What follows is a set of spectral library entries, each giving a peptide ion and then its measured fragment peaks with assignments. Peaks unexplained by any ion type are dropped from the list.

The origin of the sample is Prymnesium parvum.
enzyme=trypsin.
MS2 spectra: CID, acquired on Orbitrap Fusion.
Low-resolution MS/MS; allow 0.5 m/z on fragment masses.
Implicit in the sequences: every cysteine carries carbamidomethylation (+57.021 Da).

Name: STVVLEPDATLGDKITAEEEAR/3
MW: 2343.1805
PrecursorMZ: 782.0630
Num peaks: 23
270.2 15 b3-H2O
288.1 9 b3
359.2 5 a4
369.2 5 b4-H2O
387.2 21 b4
482.3 12 b5-H2O
500.3 14 b5
504.2 3 y4
611.3 17 b6-H2O
612.1 2 b6-H2O iso1
629.4 18 b6
630.3 3 b6 iso1
666.3 6 y12++
704.4 3 y6
719.5 19 y20+++
805.4 5 y7
858.4 88 y16++
914.0 5 y17-H2O++
923.0 83 y17++
979.5 100 y18++
1029.0 56 y19++
1078.5 19 y20++
1331.7 1 y12
Estimated confidence: secure, 99%

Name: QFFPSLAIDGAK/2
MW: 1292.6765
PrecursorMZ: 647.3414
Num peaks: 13
275.2 21 y3
276.2 49 b2
390.2 55 y4
406.2 28 b3-NH3
423.2 93 b3
424.2 32 b3 iso1
436.2 76 y9++
574.3 54 y6
579.2 26 a5
774.5 26 y8
871.4 96 y9
1019.6 100 b9
1020.7 30 b9 iso1
Estimated confidence: secure, 99%

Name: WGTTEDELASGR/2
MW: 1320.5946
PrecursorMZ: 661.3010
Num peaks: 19
244.0 7 b2
319.2 30 y3
345.1 8 b3
390.2 35 y4
503.3 23 y5
540.1 10 y10++
632.5 11 y6
633.4 6 y6 iso1
652.3 100 precursor-H2O++
690.3 5 b6
747.3 32 y7
876.3 13 y8
877.5 7 y8 iso1
914.4 6 b8-H2O
977.4 21 y9
978.4 6 y9 iso1
1003.5 6 b9
1078.4 10 y10
1135.5 11 y11
Estimated confidence: secure, 99%